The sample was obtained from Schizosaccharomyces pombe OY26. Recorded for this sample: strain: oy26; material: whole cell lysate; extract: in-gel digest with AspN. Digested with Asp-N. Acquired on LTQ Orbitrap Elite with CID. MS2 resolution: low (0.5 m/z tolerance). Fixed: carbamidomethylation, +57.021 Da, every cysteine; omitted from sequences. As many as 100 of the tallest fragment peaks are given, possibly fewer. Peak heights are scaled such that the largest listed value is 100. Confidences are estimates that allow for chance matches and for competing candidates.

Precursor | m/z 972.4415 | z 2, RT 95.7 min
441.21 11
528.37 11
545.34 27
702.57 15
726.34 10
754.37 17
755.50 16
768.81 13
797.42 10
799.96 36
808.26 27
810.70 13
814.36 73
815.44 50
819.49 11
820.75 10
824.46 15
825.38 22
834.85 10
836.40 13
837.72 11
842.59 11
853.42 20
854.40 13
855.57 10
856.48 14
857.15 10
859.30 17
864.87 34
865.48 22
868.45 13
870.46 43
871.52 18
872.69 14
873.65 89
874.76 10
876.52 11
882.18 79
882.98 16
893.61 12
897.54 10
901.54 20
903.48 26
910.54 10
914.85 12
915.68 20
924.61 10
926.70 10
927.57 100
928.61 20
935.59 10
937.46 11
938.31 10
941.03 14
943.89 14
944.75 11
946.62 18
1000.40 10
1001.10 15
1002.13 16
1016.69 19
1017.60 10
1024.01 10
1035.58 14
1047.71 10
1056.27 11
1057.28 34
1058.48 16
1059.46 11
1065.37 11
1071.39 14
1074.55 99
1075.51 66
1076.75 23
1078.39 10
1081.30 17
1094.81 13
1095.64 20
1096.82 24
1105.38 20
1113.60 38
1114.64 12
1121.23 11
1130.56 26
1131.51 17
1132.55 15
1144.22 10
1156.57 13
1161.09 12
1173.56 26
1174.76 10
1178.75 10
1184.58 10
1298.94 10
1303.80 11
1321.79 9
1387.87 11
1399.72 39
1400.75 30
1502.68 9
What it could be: {"DSNNNPEVFLKENNFY": "99%"}
Formula: C86H122N22O30; Calculated monoisotopic mass: 1942.8697 Da; Backbone bonds with an ion: 6 of 15; Protein's organism: Schizosaccharomyces pombe; Observed mass: 1942.868 Da
Peaks accounted for:
927.57: y7
1074.55: y8
882.18: b15(2+)
814.36: y6
1075.51: y8 isotope
815.44: y6 isotope
870.46: b8
1399.72: y11
1400.75: y11 isotope
545.34: b5
1173.56: y9
1130.56: b10
853.42: b8-NH3
928.61: y7 isotope
871.52: b8 isotope
754.37: b7-NH3
1131.51: b10 isotope
854.40: b8-NH3 isotope
1000.40: b9-NH3
797.42: y6-NH3
1174.76: y9 isotope